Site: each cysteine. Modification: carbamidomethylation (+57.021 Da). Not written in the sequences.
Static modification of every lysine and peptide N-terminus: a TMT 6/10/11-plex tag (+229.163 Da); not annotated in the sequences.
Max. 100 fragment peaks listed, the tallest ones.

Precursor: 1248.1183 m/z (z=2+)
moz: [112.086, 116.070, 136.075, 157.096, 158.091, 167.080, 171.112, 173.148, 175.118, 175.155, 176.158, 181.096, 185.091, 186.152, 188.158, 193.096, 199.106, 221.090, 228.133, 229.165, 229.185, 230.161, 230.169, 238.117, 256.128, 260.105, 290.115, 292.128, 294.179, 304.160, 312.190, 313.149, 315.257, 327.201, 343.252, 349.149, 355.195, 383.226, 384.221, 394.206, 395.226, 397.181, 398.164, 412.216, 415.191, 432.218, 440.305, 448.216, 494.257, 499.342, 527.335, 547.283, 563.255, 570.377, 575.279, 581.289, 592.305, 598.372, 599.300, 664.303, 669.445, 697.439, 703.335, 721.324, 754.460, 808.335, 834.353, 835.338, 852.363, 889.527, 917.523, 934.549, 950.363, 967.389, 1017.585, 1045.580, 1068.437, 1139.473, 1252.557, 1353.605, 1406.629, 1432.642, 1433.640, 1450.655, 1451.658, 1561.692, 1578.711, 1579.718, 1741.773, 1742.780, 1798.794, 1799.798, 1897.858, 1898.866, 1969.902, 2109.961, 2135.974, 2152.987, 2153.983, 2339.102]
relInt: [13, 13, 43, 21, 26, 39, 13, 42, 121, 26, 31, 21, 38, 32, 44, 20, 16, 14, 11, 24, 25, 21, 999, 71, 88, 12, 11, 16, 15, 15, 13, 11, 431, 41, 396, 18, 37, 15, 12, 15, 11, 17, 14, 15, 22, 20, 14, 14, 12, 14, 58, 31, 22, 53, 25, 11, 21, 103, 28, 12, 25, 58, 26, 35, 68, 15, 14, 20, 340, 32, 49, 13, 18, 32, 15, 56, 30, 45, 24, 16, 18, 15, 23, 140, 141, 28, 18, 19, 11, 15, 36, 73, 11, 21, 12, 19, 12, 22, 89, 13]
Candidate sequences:
1. IPSAVGYQPTLATDMGTMQER, 0.99
Molecular formula: C104[13C]4H176N27[15N]O35S2 | Precursor error: -7.1 ppm | Explained intensity: 87% | Bonds covered: 20 of 20 | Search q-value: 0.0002
Peak labels: 230.169 is intact tag, 315.257 is a1, 343.252 is b1, 852.363 is y7, 1451.658 is y13 M+1, 1450.655 is y13, 175.118 is y1, 598.372 is b4, 256.128 is internal-PSA, 1799.798 is y16 M+1, 238.117 is internal-PSA-H2O, 754.460 is b6, 697.439 is b5, 527.335 is b3, 1045.580 is b8, 570.377 is a4, 917.523 is b7, 1139.473 is y10, 136.075 is imm Y, 167.080 is internal-PS-H2O, 185.091 is internal-PS, 355.195 is internal-PSAV, 1798.794 is y16, 721.324 is y6, 967.389 is y8, 889.527 is a7, 1068.437 is y9, 1561.692 is y14-NH3, 599.300 is internal-PTLATD, 158.091 is y1-NH3, 575.279 is internal-PSAVGY, 669.445 is a5, 1252.557 is y11, 1433.640 is y13-NH3, 2152.987 is y20, 415.191 is y3-NH3, 563.255 is y4, 181.096 is internal-PT-H2O, 1898.866 is y17 M+1, 157.096 is internal-VG, 193.096 is internal-GY-CO, 432.218 is y3, 835.338 is y7-NH3, 1579.718 is y14 M+1, 950.363 is y8-NH3, 349.149 is internal-GYQ, 1578.711 is y14, 199.106 is internal-PT, 292.128 is internal-YQ, 1353.605 is y12, 1742.780 is y15 M+1, 1432.642 is y13-H2O, 294.179 is internal-PTL-H2O, 304.160 is y2, 1017.585 is a8, 412.216 is internal-PSAVG, 383.226 is internal-PTLA, 834.353 is y7-H2O, 499.342 is a3, 221.090 is internal-GY, 440.305 is b2, 448.216 is internal-VGYQ, 312.190 is internal-PTL, 171.112 is internal-AV, 112.086 is imm R-NH3, 260.105 is internal-MQ, 2135.974 is y20-NH3, 664.303 is y5, 228.133 is internal-AVG, 1741.773 is y15, 1897.858 is y17, 290.115 is internal-MGT

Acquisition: Digestion: trypsin. Acquired with HCD fragmentation.